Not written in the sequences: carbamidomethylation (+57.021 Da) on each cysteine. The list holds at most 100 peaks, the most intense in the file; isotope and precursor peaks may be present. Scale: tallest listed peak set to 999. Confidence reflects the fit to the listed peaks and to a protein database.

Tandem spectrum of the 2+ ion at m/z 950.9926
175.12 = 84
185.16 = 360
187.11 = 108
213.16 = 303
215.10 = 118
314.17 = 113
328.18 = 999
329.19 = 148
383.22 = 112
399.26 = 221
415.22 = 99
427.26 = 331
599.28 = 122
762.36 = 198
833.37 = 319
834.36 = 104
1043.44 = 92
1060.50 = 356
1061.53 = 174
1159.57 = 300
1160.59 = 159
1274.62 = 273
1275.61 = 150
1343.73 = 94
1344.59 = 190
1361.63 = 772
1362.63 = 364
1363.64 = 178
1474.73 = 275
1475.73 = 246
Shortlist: {"IVDVISDVNLAYSEHAR": "near certain"}
Mods: none
Theoretical neutral mass: 1899.9690 Da
Matched intensity: 92%
Cleavages seen: 12 of 16
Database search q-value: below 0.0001
Measured neutral mass: 1899.971 Da
Order not fixed by the main ion series: I1-V2, N9-L10, S13-E14, H15-A16
Labelled peaks:
175.12: y1
185.16: a2
187.11: internal VD-28
213.16: b2
215.10: internal VD
314.17: internal VDV
328.18: b3
329.19: b3 13C
383.22: y3
399.26: a4
415.22: internal DVIS
427.26: b4
599.28: y5
762.36: y6
833.37: y7
1060.50: y9
1159.57: y10
1274.62: y11
1275.61: y11 13C
1344.59: y12-17
1361.63: y12
1362.63: y12 13C
1363.64: y12 13C2
1474.73: y13
1475.73: y13 13C

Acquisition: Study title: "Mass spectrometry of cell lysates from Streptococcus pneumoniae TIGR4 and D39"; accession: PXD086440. Species listed for the study: Streptococcus pneumoniae TIGR4 and Streptococcus pneumoniae D39. Sample conditions: strain: TIGR4; genotype: wild type; material: cell lysate; extract: size-exclusion fractions 4-5, >10 kDa, SDS-PAGE band. The protease here was trypsin. The spectra were recorded on Q Exactive HF.